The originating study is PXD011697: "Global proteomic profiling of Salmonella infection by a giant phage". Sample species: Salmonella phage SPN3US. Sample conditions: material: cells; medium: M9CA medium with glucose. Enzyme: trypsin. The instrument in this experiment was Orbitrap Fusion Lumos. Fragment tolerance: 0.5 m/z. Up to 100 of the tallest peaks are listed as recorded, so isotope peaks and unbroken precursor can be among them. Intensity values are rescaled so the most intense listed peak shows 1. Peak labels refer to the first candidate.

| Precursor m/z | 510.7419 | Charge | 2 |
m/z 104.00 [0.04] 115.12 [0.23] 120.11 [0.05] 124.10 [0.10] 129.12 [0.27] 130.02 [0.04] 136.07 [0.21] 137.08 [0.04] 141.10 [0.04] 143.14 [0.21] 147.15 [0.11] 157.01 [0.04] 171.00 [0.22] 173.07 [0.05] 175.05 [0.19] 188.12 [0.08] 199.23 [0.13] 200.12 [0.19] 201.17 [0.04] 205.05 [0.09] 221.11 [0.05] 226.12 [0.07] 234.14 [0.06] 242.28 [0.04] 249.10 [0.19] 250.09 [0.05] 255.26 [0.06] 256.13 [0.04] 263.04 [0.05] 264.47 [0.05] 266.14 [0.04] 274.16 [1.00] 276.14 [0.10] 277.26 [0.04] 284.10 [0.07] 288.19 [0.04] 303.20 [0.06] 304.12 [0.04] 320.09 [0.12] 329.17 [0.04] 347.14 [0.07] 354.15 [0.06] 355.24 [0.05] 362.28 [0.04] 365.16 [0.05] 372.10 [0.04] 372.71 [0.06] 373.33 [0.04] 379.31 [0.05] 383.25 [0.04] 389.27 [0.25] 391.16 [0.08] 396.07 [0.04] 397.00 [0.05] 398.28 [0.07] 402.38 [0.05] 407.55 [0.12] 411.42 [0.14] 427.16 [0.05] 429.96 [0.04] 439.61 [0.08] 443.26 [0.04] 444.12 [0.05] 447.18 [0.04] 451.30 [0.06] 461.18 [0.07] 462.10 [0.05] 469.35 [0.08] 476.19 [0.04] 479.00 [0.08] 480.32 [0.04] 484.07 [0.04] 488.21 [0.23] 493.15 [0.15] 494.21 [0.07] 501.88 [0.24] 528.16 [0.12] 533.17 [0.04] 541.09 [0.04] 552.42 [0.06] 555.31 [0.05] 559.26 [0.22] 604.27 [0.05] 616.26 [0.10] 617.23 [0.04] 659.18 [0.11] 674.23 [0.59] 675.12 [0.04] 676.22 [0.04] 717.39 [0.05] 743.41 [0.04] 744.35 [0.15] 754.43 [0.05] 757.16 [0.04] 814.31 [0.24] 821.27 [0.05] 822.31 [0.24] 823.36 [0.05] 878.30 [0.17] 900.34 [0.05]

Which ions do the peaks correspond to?
y2 = 274.16, y6 = 674.23, y3 = 389.27, p-H2O++ = 501.88, y4 = 488.21, a2 = 115.12, y5 = 559.26, b2 = 143.14, y1 = 175.05, b3 = 200.12, y8 = 878.30, y7++ = 411.42, y8++ = 439.61, b4 = 347.14, b5-H2O = 444.12, y7 = 821.27, y6 isotope = 675.12, y3-NH3 = 372.10, y1-H2O = 157.01, b6 = 533.17

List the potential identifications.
{"AAGM[+15.9949]DAVDVR": "confident"}